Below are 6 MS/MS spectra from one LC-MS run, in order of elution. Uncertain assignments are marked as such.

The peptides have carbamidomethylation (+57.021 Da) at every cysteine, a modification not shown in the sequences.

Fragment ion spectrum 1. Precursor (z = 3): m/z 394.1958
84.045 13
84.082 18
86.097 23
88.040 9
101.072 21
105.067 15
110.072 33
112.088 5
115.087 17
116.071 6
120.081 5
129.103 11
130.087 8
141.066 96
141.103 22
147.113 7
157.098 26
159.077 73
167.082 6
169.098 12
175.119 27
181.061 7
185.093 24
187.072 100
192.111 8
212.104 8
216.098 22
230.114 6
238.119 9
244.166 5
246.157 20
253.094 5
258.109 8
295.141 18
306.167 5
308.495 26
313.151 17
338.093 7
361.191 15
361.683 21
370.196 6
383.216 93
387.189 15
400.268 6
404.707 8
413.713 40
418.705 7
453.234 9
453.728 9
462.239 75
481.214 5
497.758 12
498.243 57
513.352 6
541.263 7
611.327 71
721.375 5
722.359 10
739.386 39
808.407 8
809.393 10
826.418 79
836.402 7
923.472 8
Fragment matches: 187.072 [b(2)]; 383.216 [y(3)]; 826.418 [y(7)]; 462.239 [y(8)++]; 159.077 [a(2)]; 611.327 [y(5)]; 498.243 [y(4)]; 413.713 [y(7)++]; 739.386 [y(6)]; 110.072 [imm H]; 175.119 [y(1)]; 308.495 [y(8)+++]; 157.098 [internal-PS-CO]; 185.093 [internal-PS]; 86.097 [imm L/I]; 141.103 [internal-AP-CO]; 216.098 [internal-SQ]; 101.072 [imm Q]; 361.683 [y(6)-NH3++]; 246.157 [y(2)]; 295.141 [internal-PSQ-H2O]; 313.151 [internal-PSQ]; 361.191 [y(6)-H2O++]; 84.045 [imm Q-NH3]; 169.098 [internal-AP]; 497.758 [y(9)++]; 809.393 [y(7)-NH3]; 722.359 [y(6)-NH3]; 453.234 [y(8)-H2O++]; 453.728 [y(8)-NH3++]; 88.040 [imm D]; 808.407 [y(7)-H2O]; 404.707 [y(7)-H2O++]; 923.472 [y(8)]; 192.111 [y(3)++]; 258.109 [b(3)]; 541.263 [internal-PSQLD]; 370.196 [y(6)++]; 167.082 [internal-PS-H2O]; 230.114 [a(3)]; 112.088 [imm R-NH3]; 481.214 [y(4)-NH3]; 306.167 [y(5)++]; 253.094 [internal-DH]; 721.375 [y(6)-H2O]
Interpretation: ADAPSQLDHAR
Reliability: high

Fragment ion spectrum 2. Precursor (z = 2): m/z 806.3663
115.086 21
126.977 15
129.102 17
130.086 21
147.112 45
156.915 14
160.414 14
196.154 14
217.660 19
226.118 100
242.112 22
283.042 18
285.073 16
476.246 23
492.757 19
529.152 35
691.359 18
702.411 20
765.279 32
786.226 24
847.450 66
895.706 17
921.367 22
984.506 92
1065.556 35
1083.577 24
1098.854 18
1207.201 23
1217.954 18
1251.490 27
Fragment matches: 984.506 [y(9)]; 847.450 [y(8)]; 147.112 [y(1)]; 529.152 [b(4)]; 765.279 [b(6)]; 1251.490 [b(11)]; 1083.577 [y(10)]; 921.367 [b(8)]; 130.086 [y(1)-NH3]; 492.757 [y(9)++]; 691.359 [y(6)]; 129.102 [y(1)-H2O]
Interpretation: CCPQ[Ammonia-loss]VHGVTNDTIK
Reliability: low

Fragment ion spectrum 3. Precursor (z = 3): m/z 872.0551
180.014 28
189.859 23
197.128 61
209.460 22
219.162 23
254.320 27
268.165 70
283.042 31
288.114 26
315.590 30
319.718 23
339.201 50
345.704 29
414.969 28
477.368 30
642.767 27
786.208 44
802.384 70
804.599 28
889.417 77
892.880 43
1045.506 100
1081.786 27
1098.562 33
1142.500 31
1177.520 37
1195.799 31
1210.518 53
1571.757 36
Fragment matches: 1045.506 [y(10)]; 889.417 [y(8)]; 802.384 [y(7)]; 268.165 [b(3)]; 197.128 [b(2)]; 339.201 [b(4)]; 892.880 [y(17)++]
Interpretation: PVAASMCIGPEGDM[Oxidation]HGVSPAECAVR
Reliability: medium
Runners-up: PVAASMCIGP[Oxidation]EGDMHGVSPAECAVR - very low
The fragments leave the site open.

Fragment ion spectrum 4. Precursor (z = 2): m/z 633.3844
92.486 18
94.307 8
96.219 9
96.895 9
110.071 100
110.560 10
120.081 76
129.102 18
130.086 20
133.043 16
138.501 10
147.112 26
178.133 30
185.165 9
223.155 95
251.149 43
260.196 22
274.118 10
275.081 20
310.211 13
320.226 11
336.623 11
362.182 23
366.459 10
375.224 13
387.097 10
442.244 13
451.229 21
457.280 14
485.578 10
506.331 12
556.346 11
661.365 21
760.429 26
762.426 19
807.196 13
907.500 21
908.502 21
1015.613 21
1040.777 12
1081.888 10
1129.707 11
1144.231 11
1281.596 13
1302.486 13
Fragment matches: 110.071 [imm H]; 223.155 [a(2)]; 120.081 [imm F]; 251.149 [b(2)]; 760.429 [b(7)]; 147.112 [y(1)]; 362.182 [b(3)-H2O]; 260.196 [y(2)]; 1015.613 [y(9)]; 451.229 [b(4)]; 908.502 [b(8) iso1]; 661.365 [b(6)]; 907.500 [b(8)]; 130.086 [y(1)-NH3]; 129.102 [y(1)-H2O]; 457.280 [internal-PLVF]; 310.211 [internal-PLV]; 506.331 [y(4)]; 556.346 [y(10)-NH3++]
Interpretation: HIEAPLVFVIK
Reliability: high

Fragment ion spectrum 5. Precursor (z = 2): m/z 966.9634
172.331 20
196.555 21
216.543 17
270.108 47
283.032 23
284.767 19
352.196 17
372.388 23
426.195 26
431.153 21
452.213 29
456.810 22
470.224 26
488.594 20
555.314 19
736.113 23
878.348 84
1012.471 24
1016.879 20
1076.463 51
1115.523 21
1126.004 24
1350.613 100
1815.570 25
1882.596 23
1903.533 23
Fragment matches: 1350.613 [y(11)]; 878.348 [y(7)]; 270.108 [b(3)]; 452.213 [b(5)-H2O]; 470.224 [b(5)]
Interpretation: PGDTVIPLYVPQCGECK
Reliability: fairly high

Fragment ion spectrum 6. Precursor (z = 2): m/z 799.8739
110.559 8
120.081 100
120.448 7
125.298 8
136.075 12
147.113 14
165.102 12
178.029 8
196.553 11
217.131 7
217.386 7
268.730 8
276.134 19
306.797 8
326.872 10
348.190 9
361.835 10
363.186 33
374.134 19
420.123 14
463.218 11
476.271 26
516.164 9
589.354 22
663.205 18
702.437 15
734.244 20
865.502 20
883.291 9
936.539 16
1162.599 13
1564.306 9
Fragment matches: 120.081 [imm F]; 363.186 [y(3)]; 476.271 [y(4)]; 589.354 [y(5)]; 734.244 [b(6)]; 865.502 [y(7)]; 374.134 [internal-FQ[Ammonia-loss]D]; 663.205 [b(5)]; 936.539 [y(8)]; 702.437 [y(6)]; 147.113 [y(1)]; 1162.599 [y(10)]; 136.075 [imm Y]; 463.218 [internal-DAYL]; 348.190 [internal-AYL]
Interpretation: CEFQ[Ammonia-loss]DAYLLLSEK
Reliability: low

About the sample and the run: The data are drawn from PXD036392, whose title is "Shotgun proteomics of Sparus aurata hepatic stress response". The origin of the sample is Sparus aurata. Recorded for this sample: material: liver; trial: net handling; time: 45 days. The sample was digested using trypsin. The measurements were made on Q Exactive.